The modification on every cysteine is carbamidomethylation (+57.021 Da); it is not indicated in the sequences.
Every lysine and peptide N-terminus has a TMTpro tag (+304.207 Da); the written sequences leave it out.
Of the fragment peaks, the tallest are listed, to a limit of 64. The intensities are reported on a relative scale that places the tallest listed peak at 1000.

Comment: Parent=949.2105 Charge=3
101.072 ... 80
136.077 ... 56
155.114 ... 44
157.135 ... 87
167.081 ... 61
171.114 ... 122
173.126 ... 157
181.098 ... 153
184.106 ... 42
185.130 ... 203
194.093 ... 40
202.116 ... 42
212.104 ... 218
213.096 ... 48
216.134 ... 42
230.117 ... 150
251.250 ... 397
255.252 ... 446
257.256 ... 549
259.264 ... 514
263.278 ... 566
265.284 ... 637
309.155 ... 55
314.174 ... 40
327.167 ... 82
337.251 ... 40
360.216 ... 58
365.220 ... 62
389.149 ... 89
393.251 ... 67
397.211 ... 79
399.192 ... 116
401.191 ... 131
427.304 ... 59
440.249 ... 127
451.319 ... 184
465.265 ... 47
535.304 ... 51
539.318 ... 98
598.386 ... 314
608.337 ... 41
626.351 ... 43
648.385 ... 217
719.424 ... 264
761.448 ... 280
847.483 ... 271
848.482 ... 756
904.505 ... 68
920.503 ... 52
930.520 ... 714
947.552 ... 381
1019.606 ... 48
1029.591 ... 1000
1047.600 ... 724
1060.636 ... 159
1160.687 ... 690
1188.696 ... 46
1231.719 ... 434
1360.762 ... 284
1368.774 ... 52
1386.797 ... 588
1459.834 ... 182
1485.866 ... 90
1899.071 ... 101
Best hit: ETLAQTVLAEVPTQLVSYFK
Confidence: 99%
Elemental formula: C119[13C]14H215N25[15N]4O38
Theoretical neutral mass: 2844.6134 Da
Bond coverage: 16 of 19
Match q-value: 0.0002
Species: Cricetulus griseus
Neutral mass: 2844.610 Da
Order not fixed by the main ion series: E1-T2, T6-V7, P12-T13
Peak identities:
101.072 ... 80 Imm-Q
136.077 ... 56 Imm-Y
155.114 ... 44 ?
157.135 ... 87 LA-CO internal
167.081 ... 61 ?
171.114 ... 122 ?
173.126 ... 157 ?
181.098 ... 153 ?
184.106 ... 42 ?
185.130 ... 203 LA internal
194.093 ... 40 ?
202.116 ... 42 ?
212.104 ... 218 ?
213.096 ... 48 ?
216.134 ... 42 ?
230.117 ... 150 ?
251.250 ... 397 ?
255.252 ... 446 ?
257.256 ... 549 ?
259.264 ... 514 ?
263.278 ... 566 ?
265.284 ... 637 ?
309.155 ... 55 PTQ-H2O internal
314.174 ... 40 ?
327.167 ... 82 PTQ internal
337.251 ... 40 ?
360.216 ... 58 ?
365.220 ... 62 ?
389.149 ... 89 ?
393.251 ... 67 ?
397.211 ... 79 ?
399.192 ... 116 ?
401.191 ... 131 ?
427.304 ... 59 ?
440.249 ... 127 PTQL internal
451.319 ... 184 y1
465.265 ... 47 ?
535.304 ... 51 b2
539.318 ... 98 PTQLV internal
598.386 ... 314 y2
608.337 ... 41 ?
626.351 ... 43 PTQLVS internal
648.385 ... 217 b3
719.424 ... 264 b4
761.448 ... 280 y3
847.483 ... 271 b5
848.482 ... 756 y4
904.505 ... 68 ?
920.503 ... 52 ?
930.520 ... 714 b6-H2O
947.552 ... 381 y5
1019.606 ... 48 a7
1029.591 ... 1000 b7-H2O
1047.600 ... 724 b7
1060.636 ... 159 y6
1160.687 ... 690 b8
1188.696 ... 46 y7
1231.719 ... 434 b9
1360.762 ... 284 b10
1368.774 ... 52 y9-H2O
1386.797 ... 588 y9
1459.834 ... 182 b11
1485.866 ... 90 y10
1899.071 ... 101 b15

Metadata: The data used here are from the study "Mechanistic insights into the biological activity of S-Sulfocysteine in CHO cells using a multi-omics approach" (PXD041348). The analysed material came from Cricetulus griseus. Recorded for this sample: run type: fraction series; strain: CHO-K1 GS; material: cells; extract: tryptic peptides, high pH reversed-phase fraction; fraction: fraction 4. The protease used was trypsin. For these measurements the instrument was timsTOF Pro.